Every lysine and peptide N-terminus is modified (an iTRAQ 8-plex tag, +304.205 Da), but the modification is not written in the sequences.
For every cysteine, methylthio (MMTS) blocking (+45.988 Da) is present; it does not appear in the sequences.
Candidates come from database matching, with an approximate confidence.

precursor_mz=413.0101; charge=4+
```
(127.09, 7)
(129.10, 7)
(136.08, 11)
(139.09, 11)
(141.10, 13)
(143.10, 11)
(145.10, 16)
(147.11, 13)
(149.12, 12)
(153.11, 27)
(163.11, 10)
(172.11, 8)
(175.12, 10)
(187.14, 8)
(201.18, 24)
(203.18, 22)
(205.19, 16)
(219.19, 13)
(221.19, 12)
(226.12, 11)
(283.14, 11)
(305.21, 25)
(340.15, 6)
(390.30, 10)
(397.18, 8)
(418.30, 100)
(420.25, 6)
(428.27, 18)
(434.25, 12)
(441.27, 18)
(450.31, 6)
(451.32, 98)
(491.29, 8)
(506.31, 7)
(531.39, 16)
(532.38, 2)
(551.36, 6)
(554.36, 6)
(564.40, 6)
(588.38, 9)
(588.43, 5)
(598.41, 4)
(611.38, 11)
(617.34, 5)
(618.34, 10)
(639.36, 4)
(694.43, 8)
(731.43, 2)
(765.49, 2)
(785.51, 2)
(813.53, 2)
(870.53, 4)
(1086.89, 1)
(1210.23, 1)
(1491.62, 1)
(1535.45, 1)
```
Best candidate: ILGPQGNTIK, 0.99
Theoretical neutral mass: 1648.0133 Da
Precursor mass error: -1.2 ppm
Protein match: KH domain-containing, RNA-binding, signal transduction-associated protein 1 (KHDRBS1, Q07666)
Position in protein: 176-185
Protein's organism: Homo sapiens
Order not shown by the fragments: G3-Q5, N7-T8
Peaks accounted for:
m/z 305.21: intact tag
m/z 390.30: a1+
m/z 397.18: int(PQGN)
m/z 418.30: b1+
m/z 451.32: y1+
m/z 531.39: b2+
m/z 564.40: y2+
m/z 813.53: b5+
m/z 870.53: b6+

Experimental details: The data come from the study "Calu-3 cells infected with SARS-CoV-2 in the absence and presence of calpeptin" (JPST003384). In terms of species, the sample is from Homo sapiens. Sample details: strain: Calu-3; material: cells. Peptides were produced with trypsin as the protease. Tandem mass spectra were obtained on TripleTOF 5600.